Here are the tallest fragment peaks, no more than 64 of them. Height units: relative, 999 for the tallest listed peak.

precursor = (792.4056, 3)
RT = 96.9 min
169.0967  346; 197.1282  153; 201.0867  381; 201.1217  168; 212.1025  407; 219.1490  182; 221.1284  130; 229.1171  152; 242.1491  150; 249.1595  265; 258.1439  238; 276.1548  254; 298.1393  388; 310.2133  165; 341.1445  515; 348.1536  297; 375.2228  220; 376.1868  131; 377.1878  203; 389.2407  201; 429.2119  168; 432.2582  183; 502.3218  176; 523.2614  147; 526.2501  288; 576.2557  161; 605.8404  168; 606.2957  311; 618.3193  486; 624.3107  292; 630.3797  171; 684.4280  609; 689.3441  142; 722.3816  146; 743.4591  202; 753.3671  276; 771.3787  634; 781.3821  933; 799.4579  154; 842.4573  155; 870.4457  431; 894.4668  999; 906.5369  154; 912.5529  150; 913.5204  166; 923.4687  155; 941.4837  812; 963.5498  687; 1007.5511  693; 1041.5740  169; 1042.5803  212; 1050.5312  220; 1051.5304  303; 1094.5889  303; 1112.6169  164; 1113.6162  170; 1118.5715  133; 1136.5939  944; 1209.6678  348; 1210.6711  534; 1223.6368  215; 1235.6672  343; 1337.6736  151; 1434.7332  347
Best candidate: HGQSITFVAPNEMGYLQIIEK (confidence 99%)
Modifications: none
Elemental formula: C107H167N27O32S
Calculated monoisotopic mass: 2374.1991 Da
Precursor mass error: -1.7 ppm
Explained intensity: 36%
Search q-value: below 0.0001
Neutral mass: 2374.195 Da
Order not shown by the fragments: H1-I5, E20-K21
Interpreted peaks:
m/z 258.1439: y2-H2O+
m/z 276.1548: y2+
m/z 341.1445: int(PNE)
m/z 377.1878: b7-H2O++
m/z 389.2407: y3+
m/z 502.3218: y4+
m/z 523.2614: b5+
m/z 606.2957: b6-H2O+
m/z 624.3107: b6+
m/z 630.3797: y5+
m/z 743.4591: y6+
m/z 753.3671: b7-H2O+
m/z 771.3787: b7+
m/z 870.4457: b8+
m/z 906.5369: y7+
m/z 923.4687: b9-H2O+
m/z 941.4837: b9+
m/z 963.5498: y8+
m/z 1050.5312: b19++
m/z 1094.5889: y9+
m/z 1223.6368: y10+
m/z 1337.6736: y11+
m/z 1434.7332: y12+
Apparently also in the isolation window: EAFVEIIYGEGISR (2+, m/z 791.91): b2+ 201.0867, b3+ 348.1536, y4+ 432.2582, y6+ 618.3193, y7+ 781.3821, y8+ 894.4668, y9+ 1007.5511, y10+ 1136.5939, y11+ 1235.6672

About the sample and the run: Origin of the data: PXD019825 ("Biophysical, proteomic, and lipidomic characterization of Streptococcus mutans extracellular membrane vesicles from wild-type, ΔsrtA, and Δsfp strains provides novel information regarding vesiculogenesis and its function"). The sample derives from Streptococcus mutans serotype C. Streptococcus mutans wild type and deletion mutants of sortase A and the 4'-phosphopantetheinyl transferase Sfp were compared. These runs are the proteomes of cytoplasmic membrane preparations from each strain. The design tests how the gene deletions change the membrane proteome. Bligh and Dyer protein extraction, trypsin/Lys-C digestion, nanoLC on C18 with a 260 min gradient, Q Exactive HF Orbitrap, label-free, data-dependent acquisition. The sample: material: cytoplasmic membrane; medium: Terleckyj defined medium; genotype: wild type. Digestion was done with trypsin. Source instrument: Q Exactive HF.